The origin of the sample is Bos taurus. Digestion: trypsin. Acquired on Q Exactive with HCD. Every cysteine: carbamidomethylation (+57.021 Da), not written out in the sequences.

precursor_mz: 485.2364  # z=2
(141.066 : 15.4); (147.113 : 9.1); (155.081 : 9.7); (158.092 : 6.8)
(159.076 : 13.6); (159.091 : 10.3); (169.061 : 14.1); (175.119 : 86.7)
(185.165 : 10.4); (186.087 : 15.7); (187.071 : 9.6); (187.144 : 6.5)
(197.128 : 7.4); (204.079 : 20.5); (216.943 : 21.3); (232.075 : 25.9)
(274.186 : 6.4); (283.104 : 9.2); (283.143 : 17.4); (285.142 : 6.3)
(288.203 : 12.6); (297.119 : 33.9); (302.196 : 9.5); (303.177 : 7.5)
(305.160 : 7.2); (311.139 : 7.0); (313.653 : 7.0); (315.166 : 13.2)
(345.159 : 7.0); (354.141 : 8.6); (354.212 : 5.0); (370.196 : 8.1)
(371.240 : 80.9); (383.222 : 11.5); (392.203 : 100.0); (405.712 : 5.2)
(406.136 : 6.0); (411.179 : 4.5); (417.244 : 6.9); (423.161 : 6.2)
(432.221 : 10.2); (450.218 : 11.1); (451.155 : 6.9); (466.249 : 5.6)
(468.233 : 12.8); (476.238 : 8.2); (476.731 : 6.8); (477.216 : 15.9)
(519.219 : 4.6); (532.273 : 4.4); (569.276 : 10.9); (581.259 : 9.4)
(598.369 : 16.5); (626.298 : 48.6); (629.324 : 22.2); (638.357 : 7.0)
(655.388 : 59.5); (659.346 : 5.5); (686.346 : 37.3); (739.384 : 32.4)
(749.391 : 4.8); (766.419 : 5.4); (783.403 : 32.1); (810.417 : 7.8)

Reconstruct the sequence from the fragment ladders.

Converting the precursor at m/z 485.2364 (2+) to neutral mass gives 968.458 Da.

y series, reading in from the C-terminus, initial value water plus a proton (19.018):
y1 175.119: +156.101 = R
y2 288.203: +113.084 = L/I
y3 417.244: +129.041 = E
y4 532.273: +115.029 = D
y5 629.324: +97.051 = P
y6 686.346: +57.022 = G
y7 783.403: +97.057 = P
What remains between the final y ion and the whole peptide (MH+)? 186.06 = a gap (could be W, or A + D, or E + G, in either order)

These singly charged ions give only part of the sequence: [186.06]PGPDELR. L is written for L/I.

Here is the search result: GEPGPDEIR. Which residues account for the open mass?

186.06 Da is GE, whose residues add up to 186.064.
The whole peptide comes to 968.456 Da, against 968.458 measured.

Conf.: high
Peaks accounted for: {"175.119": "y1", "288.203": "y2", "417.244": "y3", "532.273": "y4", "629.324": "y5", "315.166": "y5(2+)", "686.346": "y6", "783.403": "y7", "392.203": "y7(2+)", "187.071": "b2", "158.092": "y1-NH3", "169.061": "b2-H2O", "159.076": "a2"}